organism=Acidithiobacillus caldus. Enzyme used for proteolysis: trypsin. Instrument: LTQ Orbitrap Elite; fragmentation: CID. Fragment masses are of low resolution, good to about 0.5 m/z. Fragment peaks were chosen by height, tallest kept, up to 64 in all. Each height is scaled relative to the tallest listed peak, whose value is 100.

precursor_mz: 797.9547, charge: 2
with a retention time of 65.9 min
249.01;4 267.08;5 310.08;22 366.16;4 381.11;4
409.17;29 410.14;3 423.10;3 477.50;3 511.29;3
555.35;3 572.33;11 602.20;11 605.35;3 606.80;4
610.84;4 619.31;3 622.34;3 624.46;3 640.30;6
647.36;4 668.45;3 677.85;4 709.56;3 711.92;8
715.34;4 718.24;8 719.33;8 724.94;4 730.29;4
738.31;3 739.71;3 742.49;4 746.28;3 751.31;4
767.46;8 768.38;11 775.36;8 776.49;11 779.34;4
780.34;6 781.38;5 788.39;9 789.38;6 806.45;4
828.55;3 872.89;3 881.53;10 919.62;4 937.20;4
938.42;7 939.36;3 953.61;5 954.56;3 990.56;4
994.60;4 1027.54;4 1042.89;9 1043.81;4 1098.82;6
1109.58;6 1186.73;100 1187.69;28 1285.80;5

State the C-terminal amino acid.
Lysine (K)

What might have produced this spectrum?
{"[+43.0058]-EHVPVAIYLVNGIK": 0.90}

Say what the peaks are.
806.45 -> y7, 919.62 -> y8, 990.56 -> y9, 1186.73 -> y11, 1285.80 -> y12, 711.92 -> y13 2+, 310.08 -> b2, 409.17 -> b3, 605.35 -> b5, 381.11 -> a3, 410.14 -> b3 isotope, 1187.69 -> y11 isotope